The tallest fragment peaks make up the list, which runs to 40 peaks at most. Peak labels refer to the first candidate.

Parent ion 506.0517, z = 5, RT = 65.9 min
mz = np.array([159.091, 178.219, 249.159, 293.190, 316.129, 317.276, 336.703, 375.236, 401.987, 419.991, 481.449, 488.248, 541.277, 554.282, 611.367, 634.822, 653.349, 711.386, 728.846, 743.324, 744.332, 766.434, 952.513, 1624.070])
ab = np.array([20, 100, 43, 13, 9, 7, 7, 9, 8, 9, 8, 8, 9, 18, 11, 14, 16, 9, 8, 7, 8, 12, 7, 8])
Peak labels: Imm-W (159.091) | a2 (249.159) | y8++ (541.277) | y4 (554.282) | y5 (653.349) | y6 (766.434) | y7 (952.513)
Best match: YIGTGHADTTK(gg)WEWLVNQHR, probability 0.90
Theoretical neutral mass: 2525.2200 Da; Precursor mass error: +0.8 ppm; Bonds covered: 5 of 19; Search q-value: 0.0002; Protein match: Splicing factor 3B subunit 5 (SF3B5, Q9BWJ5); Neutral mass: 2525.222 Da

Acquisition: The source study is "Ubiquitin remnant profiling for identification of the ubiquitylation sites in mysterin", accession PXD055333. Sample organism: Homo sapiens. Experimental condition: strain: HEK293T; material: cells; extract: K-ε-GG ubiquitin remnant peptide enrichment. Peptides were generated by digestion with trypsin. Setup: Orbitrap Fusion Lumos, HCD.